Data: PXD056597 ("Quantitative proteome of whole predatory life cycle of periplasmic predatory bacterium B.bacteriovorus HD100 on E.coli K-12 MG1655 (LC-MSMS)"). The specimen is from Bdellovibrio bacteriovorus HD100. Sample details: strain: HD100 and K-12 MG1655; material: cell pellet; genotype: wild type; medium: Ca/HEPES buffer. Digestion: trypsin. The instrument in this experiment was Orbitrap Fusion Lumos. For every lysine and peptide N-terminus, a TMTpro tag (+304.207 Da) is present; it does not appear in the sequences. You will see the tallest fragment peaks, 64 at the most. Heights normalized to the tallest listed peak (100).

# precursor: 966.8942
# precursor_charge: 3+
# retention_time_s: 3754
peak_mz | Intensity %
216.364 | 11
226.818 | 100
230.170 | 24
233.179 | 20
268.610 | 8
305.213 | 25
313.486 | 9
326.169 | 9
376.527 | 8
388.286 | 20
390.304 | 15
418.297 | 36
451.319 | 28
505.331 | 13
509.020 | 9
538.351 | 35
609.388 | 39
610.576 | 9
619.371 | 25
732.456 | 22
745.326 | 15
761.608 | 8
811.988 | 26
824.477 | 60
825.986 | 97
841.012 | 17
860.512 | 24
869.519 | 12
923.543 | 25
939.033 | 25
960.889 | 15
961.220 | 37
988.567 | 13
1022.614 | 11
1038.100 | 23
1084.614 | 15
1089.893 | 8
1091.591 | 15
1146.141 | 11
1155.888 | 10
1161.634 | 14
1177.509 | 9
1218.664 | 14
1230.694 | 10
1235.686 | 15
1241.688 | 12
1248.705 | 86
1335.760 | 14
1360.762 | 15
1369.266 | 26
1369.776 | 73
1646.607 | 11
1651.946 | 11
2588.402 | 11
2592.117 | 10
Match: LSNLQTEAGKPEVVSQASK [99%]
Chemical formula: C108[13C]21H219N27[15N]6O40 | Monoisotopic mass: 2897.6644 Da | Precursor error: -1.2 ppm | Bond coverage: 14 of 18 | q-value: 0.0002 | Protein's organism: Bdellovibrio bacteriovorus
Matched peaks:
| m/z | ion |
|---|---|
| 825.99 | b10²⁺ |
| 1248.71 | y9 |
| 824.48 | y5 |
| 609.39 | y3 |
| 961.22 | prec-NH3³⁺ |
| 418.30 | b1 |
| 538.35 | y2 |
| 451.32 | y1 |
| 305.21 | tag ion |
| 619.37 | b3 |
| 923.54 | y6 |
| 939.03 | b12²⁺ |
| 860.51 | b5 |
| 1038.10 | b14²⁺ |
| 732.46 | b4 |
| 841.01 | y10²⁺ |
| 960.89 | prec-H2O³⁺ |
| 390.30 | a1 |
| 1218.66 | b9 |
| 1161.63 | b8 |
| 988.57 | b13²⁺ |
| 505.33 | b2 |
| 869.52 | y11²⁺ |
| 1022.61 | y7 |
| 1230.69 | y9-H2O |
| 326.17 | PEV internal |